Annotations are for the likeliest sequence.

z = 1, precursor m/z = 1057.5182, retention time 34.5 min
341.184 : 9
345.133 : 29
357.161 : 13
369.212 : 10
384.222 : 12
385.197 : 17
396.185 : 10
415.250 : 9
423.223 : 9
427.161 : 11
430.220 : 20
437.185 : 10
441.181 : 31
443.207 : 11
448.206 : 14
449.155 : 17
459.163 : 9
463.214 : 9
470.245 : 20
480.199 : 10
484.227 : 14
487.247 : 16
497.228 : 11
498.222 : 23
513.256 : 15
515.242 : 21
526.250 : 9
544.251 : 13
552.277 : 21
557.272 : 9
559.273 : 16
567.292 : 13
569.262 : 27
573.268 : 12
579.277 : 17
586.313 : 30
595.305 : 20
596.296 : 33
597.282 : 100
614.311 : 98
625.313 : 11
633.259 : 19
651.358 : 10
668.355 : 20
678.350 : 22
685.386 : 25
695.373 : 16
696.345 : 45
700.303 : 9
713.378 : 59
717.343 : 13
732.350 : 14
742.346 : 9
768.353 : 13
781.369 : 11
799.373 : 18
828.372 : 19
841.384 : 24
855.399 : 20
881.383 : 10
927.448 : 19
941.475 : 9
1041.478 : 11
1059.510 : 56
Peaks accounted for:
345.133 → b3 +TEN
515.242 → b5 +LG
614.311 → b6 +V
713.378 → b7 +V
441.181 → b4-17
497.228 → b5-18
498.222 → b5-17
596.296 → b6-18
597.282 → b6-17
695.373 → b7-18
696.345 → b7-17
487.247 → a5
586.313 → a6
685.386 → a7
384.222 → int. NLGV
Best candidate: TENLGVVYY
Assignment confidence: confident
Elemental formula: C49H72N10O16
Monoisotopic mass: 1056.5128 Da
Error: -1.8 ppm
Share of listed intensity explained: 43%
Bonds covered: 4 of 8
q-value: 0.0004
Organism: Homo sapiens

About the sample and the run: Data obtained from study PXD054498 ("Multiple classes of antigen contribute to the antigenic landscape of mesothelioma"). Biological source: Homo sapiens. Sample details: material: pleural effusion cells; clinical group: epithelioid malignant pleural mesothelioma; extract: HLA class I peptides (W6/32 immunoprecipitation). These peptides were analyzed without prior protease digestion. MS instrument: Bruker Daltonics timsTOF series.